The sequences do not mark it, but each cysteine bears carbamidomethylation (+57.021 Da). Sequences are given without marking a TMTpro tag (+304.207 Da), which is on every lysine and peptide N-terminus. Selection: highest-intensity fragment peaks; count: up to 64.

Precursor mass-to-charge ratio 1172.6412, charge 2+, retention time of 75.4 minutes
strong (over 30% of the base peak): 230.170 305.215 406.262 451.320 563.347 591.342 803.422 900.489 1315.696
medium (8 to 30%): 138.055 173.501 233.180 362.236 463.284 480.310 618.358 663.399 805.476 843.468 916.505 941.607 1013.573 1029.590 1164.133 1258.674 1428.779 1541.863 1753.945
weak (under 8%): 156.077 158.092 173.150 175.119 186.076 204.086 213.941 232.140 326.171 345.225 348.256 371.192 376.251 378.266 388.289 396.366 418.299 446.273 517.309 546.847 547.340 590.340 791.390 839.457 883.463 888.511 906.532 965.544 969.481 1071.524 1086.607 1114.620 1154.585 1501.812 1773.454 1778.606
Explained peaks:
- 175.12: y1
- 232.14: y2
- 345.23: y3
- 446.27: y4
- 517.31: y5
- 618.36: y6
- 843.47: y9
- 900.49: y10
- 1013.57: y11
- 1114.62: y12
- 1258.67: y14
- 1315.70: y15
- 1428.78: y16
- 1541.86: y17
- 1753.95: y19
- 406.26: b1
- 463.28: b2
- 591.34: b3
- 803.42: b5
- 916.51: b6
- 1029.59: b7
- 1086.61: b8
- 1501.81: b13
- 158.09: y1-NH3
- 883.46: y10-NH3
- 378.27: a1
- 563.35: a3
- 888.51: a6
- 1164.13: prec-NH3++
- 326.17: internal PDL
- 305.22: whole tag
Peptide: TGQPDLLGSGTLGPGATATLGR
Match confidence: 0.99
Modified residues: only the fixed ones
Chemical formula: C94[13C]7H171N27[15N]2O34
Error: -1.7 ppm
Bonds covered: 17 of 21
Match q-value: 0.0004
Species: Rattus norvegicus
Neutral mass: 2343.268 Da

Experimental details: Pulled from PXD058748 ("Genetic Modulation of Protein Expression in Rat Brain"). The sample under study is from Rattus norvegicus. Digestion was done with trypsin. Fragment spectra were generated by HCD and measured on Orbitrap Fusion.